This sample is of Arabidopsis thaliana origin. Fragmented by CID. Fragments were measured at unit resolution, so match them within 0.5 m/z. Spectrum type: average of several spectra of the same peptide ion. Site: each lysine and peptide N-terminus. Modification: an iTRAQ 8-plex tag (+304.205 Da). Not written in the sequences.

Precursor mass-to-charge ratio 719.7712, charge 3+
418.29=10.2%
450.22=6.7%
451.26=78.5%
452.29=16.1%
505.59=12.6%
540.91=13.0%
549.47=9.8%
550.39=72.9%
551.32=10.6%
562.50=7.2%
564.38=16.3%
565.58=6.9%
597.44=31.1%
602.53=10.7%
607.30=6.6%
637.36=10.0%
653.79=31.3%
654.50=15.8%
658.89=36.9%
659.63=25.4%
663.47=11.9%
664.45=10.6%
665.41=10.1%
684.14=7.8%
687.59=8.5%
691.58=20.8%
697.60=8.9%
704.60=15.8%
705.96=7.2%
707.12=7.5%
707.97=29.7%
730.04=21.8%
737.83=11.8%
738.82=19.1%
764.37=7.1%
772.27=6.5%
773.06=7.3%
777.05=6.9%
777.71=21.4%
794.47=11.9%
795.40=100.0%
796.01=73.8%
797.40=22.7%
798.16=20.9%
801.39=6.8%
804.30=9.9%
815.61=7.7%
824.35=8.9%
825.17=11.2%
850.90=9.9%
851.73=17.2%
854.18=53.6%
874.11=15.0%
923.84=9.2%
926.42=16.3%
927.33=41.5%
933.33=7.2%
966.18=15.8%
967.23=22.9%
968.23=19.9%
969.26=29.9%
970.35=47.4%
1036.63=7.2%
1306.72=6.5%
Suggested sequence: EYVEALALLSTLVK
Probability correct: 0.99
Close rivals: none
Modifications: only the fixed ones; Molecular formula: C86[13C]14H169N21[15N]2O28; Theoretical neutral mass: 2156.2918 Da; Protein: 26S proteasome non-ATPase regulatory subunit 11 homolog (RPN6, Q9LP45)
Peak annotations:
m/z 451.26: y1
m/z 550.39: y2
m/z 663.47: y3
m/z 764.37: y4
m/z 851.73: y5
m/z 540.91: b7²⁺
m/z 1306.72: b9
m/z 653.79: b9²⁺
m/z 697.60: b10²⁺
m/z 854.18: b13²⁺
m/z 772.27: y12-H2O²⁺
m/z 795.40: b12-H2O²⁺
m/z 597.44: b2 or b8²⁺
m/z 452.29: y1 13C
m/z 551.32: y2 13C